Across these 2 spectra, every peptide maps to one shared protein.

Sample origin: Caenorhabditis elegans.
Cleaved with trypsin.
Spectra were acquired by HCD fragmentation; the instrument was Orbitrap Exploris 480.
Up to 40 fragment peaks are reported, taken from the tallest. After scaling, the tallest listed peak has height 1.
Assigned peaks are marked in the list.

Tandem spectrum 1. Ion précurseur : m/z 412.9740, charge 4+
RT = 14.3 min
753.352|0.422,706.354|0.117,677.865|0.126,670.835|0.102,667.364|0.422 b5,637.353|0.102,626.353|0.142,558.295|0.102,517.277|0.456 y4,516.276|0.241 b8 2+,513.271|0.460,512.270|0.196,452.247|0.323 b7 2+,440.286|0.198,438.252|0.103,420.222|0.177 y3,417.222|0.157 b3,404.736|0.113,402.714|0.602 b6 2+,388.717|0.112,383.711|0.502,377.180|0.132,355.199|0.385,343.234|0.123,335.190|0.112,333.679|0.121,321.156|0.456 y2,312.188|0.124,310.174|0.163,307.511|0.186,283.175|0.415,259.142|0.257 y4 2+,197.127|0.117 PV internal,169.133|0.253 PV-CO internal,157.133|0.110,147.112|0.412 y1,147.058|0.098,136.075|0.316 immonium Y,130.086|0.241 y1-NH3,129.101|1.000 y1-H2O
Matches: {"RPYIHHVQTPVC[Propionamide]K": "90%"}

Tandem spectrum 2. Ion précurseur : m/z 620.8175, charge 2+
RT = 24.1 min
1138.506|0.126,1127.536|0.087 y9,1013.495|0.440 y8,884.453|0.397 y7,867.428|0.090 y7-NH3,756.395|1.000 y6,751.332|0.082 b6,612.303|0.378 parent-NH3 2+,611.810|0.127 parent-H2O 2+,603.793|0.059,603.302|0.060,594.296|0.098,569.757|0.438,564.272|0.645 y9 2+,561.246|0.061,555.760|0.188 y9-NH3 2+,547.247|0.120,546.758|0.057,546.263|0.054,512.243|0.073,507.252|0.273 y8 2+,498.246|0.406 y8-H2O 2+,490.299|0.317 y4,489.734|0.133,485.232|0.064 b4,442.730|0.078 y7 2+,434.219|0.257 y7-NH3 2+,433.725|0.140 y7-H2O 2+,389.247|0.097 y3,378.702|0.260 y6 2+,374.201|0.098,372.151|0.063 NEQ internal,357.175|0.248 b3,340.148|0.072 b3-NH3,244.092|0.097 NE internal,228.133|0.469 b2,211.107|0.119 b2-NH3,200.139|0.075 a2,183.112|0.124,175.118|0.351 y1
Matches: {"LNEQHETTIR": "99%"}

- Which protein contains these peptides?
  Vitellogenin-6 (vit-6, P18948).